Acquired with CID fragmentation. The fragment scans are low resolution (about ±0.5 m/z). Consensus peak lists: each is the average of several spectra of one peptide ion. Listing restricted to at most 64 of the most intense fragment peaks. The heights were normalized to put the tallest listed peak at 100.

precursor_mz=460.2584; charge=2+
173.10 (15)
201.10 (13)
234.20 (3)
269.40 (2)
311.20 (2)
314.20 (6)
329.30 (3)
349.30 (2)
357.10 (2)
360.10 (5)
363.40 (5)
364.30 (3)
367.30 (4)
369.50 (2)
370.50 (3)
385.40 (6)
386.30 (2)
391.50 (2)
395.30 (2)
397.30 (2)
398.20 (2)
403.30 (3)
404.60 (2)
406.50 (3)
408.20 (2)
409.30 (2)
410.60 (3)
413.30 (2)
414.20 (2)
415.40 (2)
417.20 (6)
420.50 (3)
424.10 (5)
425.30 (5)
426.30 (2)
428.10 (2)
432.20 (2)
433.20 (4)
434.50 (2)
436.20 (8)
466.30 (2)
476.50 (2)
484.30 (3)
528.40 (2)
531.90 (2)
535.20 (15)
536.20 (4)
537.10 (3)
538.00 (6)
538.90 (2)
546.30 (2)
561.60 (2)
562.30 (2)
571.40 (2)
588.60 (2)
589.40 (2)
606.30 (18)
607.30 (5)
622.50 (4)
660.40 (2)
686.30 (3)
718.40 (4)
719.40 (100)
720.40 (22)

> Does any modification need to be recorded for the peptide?
No, none.

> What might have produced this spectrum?
TVLAVSDSK, 99%

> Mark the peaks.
{"a(2)": 173.10, "b(2)": 201.10, "y(2)": 234.20, "b(3)": 314.20, "y(3)": 349.30, "b(4)-H2O": 367.30, "y(4)": 436.20, "b(5)-H2O": 466.30, "b(5)": 484.30, "y(5)": 535.20, "y(5) iso1": 536.20, "b(6)": 571.40, "y(6)": 606.30, "y(6) iso1": 607.30, "b(7)": 686.30, "y(7)": 719.40, "y(7) iso1": 720.40}

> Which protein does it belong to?
Voltage-gated potassium channel Kch (kch, P31069), residues 341 to 349.

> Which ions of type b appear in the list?
b2, b3, b5, b6 and b7.